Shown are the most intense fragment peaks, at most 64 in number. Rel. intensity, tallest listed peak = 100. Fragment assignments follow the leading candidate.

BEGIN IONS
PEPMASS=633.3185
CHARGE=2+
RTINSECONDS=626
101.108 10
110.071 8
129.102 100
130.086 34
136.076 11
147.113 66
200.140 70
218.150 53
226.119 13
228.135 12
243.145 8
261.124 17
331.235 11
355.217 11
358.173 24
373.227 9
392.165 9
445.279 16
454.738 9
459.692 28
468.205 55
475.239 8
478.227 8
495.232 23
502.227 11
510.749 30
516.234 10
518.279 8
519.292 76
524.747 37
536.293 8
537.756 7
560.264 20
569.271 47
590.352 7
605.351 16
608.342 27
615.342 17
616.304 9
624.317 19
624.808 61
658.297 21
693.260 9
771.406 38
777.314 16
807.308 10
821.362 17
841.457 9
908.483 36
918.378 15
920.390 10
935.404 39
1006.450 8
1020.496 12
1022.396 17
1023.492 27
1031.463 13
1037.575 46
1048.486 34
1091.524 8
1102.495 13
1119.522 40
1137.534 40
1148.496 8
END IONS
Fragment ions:
m/z 147.113: y1 +K
m/z 218.150: y2 +A
m/z 331.235: y3 +L
m/z 445.279: y4 +N
m/z 608.342: y5 +Y
m/z 771.406: y6 +Y
m/z 454.738: y7^2 +H
m/z 1023.492: y8 +D
m/z 1137.534: y9 +N
m/z 569.271: y9^2
m/z 243.145: b2 +KN
m/z 358.173: b3 +D
m/z 495.232: b4 +H
m/z 658.297: b5 +Y
m/z 821.362: b6 +Y
m/z 935.404: b7 +N
m/z 468.205: b7^2
m/z 1048.486: b8 +L
m/z 524.747: b8^2
m/z 1119.522: b9 +A
m/z 560.264: b9^2
m/z 129.102: y1-H2O
m/z 130.086: y1-NH3
m/z 200.140: y2-H2O
m/z 226.119: b2-NH3
m/z 918.378: b7-NH3
m/z 459.692: b7-NH3^2
m/z 1031.463: b8-NH3
m/z 516.234: b8-NH3^2
m/z 1102.495: b9-NH3
m/z 101.108: a1
m/z 1020.496: a8
m/z 1091.524: a9
m/z 624.317: parent-H2O^2
m/z 624.808: parent-NH3^2
m/z 228.135: internal NL
m/z 110.071: imm(H)
m/z 136.076: imm(Y)
Peptide candidates: {"KNDHYYNLAK": 0.99}
Modifications: none; Calculated monoisotopic mass: 1264.6200 Da; Precursor error: +1.9 ppm; Backbone bonds with an ion: 9 of 9; Protein: Ribosomal RNA large subunit methyltransferase E (rlmE, Q6LZL8); Location: 13-22; Taxon: Methanococcus maripaludis; Measured neutral mass: 1264.622 Da; Order taken from the database: none

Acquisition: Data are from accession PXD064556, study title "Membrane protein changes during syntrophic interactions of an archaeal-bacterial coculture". Organisms in this study: Nitratidesulfovibrio vulgaris str. Hildenborough and Methanococcus maripaludis S2. Sample conditions: treatment: monoculture; material: whole cells; medium: CCMA medium, anaerobic, 37 °C; time: stationary phase. Cleavage enzyme: trypsin. The instrument was Orbitrap Exploris 480, and the fragmentation method was HCD.